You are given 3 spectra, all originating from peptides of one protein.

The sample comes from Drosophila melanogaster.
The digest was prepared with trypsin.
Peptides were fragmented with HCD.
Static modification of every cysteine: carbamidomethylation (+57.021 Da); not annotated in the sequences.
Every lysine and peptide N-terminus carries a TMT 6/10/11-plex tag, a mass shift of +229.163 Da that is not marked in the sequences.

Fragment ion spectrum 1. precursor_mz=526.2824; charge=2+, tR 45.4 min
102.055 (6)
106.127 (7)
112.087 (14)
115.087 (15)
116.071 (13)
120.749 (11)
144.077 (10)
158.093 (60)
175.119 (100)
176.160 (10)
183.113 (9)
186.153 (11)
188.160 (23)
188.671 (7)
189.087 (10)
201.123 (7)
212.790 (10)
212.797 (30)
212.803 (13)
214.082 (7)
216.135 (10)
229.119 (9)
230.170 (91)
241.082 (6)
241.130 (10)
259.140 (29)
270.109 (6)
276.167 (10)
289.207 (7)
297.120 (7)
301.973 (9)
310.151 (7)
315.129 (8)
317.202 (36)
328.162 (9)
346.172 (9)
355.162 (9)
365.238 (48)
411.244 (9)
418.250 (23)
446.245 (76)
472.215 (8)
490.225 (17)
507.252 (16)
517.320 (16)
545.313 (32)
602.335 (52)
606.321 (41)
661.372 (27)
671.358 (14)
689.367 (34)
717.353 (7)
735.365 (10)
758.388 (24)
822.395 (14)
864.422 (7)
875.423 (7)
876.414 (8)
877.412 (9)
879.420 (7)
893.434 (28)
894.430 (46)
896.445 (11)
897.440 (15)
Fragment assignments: 175.12 y1; 276.17 y2; 507.25 y5; 606.32 y6; 735.37 y7; 317.20 b1; 446.25 b2; 545.31 b3; 602.34 b4; 689.37 b5; 158.09 y1-NH3; 259.14 y2-NH3; 346.17 y3-NH3; 490.23 y5-NH3; 717.35 y7-H2O; 671.36 b5-H2O; 758.39 b6-H2O; 289.21 a1; 418.25 a2; 517.32 a3; 661.37 a5; 189.09 int(ST); 201.12 int(EV-CO); 229.12 int(EV); 102.06 Imm-E; 112.09 Imm-R-NH3; 230.17 intact tag
Candidates:
1) SEVGSSTR	99%

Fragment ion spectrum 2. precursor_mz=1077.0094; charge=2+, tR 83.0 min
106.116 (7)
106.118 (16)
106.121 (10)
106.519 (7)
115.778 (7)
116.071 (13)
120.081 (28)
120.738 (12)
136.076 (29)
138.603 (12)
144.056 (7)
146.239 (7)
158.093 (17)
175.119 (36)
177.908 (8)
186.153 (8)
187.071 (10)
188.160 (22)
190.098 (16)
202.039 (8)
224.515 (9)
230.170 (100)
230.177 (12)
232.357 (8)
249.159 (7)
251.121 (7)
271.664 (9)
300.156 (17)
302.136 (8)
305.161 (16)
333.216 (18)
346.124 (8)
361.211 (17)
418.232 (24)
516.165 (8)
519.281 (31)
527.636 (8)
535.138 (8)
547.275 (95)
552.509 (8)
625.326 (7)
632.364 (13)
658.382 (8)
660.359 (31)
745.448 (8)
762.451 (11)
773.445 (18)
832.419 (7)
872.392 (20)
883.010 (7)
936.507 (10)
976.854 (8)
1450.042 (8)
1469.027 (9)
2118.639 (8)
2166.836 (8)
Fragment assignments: 175.12 y1; 872.39 y8; 361.21 b1; 418.23 b2; 547.28 b3; 660.36 b4; 773.45 b5; 936.51 b6; 158.09 y1-NH3; 305.16 y2-NH3; 333.22 a1; 519.28 a3; 632.36 a4; 745.45 a5; 187.07 int(GE); 300.16 int(GEI); 346.12 int(TED); 120.08 Imm-F; 136.08 Imm-Y; 230.17 intact tag
Candidates:
1) MGEIIYTEDSTSSGMFR	99%

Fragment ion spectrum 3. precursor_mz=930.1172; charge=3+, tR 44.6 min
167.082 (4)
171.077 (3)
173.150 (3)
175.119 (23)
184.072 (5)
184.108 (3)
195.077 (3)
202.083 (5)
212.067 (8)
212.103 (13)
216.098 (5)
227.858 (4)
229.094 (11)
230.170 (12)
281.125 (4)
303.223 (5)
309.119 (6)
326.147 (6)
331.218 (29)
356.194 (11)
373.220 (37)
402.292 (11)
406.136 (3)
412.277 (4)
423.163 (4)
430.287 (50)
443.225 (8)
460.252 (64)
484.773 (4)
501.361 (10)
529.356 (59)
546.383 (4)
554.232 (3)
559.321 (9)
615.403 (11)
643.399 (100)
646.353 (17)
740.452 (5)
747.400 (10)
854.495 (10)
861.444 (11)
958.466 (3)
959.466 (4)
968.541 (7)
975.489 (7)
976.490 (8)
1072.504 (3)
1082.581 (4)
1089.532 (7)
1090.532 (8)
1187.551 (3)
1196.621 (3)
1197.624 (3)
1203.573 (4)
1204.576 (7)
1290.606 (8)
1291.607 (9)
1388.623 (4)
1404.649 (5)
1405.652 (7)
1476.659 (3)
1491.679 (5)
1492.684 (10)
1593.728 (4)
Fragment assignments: 175.12 y1; 373.22 y3; 460.25 y4; 559.32 y5; 646.35 y6; 747.40 y7; 861.44 y8; 975.49 y9; 1089.53 y10; 1203.57 y11; 1290.61 y12; 1404.65 y13; 1491.68 y14; 331.22 b1; 430.29 b2; 529.36 b3; 643.40 b4; 740.45 b5; 854.50 b6; 968.54 b7; 1082.58 b8; 1196.62 b9; 356.19 y3-NH3; 443.23 y4-NH3; 958.47 y9-NH3; 1072.50 y10-NH3; 412.28 b2-H2O; 303.22 a1; 402.29 a2; 501.36 a3; 615.40 a4; 184.07 int(SN-H2O); 184.11 int(NP-CO); 202.08 int(SN); 212.10 int(NP); 216.10 int(NT); 229.09 int(NN); 326.15 int(NPN); 554.23 int(PNNNN); 230.17 intact tag; 959.47 y9-NH3 iso1; 976.49 y9 iso1; 1090.53 y10 iso1; 1197.62 b9 iso1; 1291.61 y12 iso1; 1405.65 y13 iso1
Candidates:
1) TVVNPNNNNTSNSNNNNTSVSPTR	99%

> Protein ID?
SD06626p (Chro, Q8T9D1).

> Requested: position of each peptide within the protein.
TVVNPNNNNTSNSNNNNTSVSPTR (138-161), MGEIIYTEDSTSSGMFR (446-462), SEVGSSTR (487-494).

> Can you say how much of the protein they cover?
The protein has 926 residues and they cover 49 of them (5%).